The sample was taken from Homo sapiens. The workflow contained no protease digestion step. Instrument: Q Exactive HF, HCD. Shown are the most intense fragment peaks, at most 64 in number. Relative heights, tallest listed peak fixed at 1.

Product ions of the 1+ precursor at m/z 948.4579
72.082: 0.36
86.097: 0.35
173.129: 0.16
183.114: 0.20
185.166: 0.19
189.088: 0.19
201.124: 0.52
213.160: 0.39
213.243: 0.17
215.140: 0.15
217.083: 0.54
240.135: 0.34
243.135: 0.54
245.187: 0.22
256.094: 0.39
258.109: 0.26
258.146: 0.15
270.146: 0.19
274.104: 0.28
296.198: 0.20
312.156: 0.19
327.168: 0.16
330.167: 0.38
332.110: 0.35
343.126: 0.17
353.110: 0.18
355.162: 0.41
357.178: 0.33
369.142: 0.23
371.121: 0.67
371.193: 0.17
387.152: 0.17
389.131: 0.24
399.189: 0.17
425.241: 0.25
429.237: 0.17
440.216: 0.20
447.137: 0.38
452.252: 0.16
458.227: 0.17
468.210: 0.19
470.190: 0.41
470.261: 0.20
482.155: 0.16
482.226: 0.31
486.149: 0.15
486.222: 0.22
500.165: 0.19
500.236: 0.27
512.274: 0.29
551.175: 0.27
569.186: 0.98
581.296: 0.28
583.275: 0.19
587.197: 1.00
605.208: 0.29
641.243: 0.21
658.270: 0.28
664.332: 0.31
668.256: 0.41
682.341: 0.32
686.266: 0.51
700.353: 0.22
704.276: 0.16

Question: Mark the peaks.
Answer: 245.187 y2 +LL, 217.083 b2 +SE, 332.110 b3 +D, 447.137 b4 +D, 605.208 b6 +GT, 704.276 b7 +V, 486.149 b5-H2O, 587.197 b6-H2O, 686.266 b7-H2O, 189.088 a2, 240.135 internal-GTV-H2O, 256.094 internal-DGT-H2O, 258.146 internal-GTV, 274.104 internal-DGT, 389.131 internal-DDGT, 72.082 Imm-V, 86.097 Imm-L/I

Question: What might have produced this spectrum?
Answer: SEDDGTVLL [firm]

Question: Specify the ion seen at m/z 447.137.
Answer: Ion: b4. m/z: 447.137. Corresponds to the first 4 residues (SEDD), charge 1+.

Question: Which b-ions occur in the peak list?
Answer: b2, b3, b4, b6 and b7.

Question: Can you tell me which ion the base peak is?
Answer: The ion at m/z 587.197 is b6-H2O, corresponding to the first 6 residues (SEDDGT), charge 1+ after loss of water.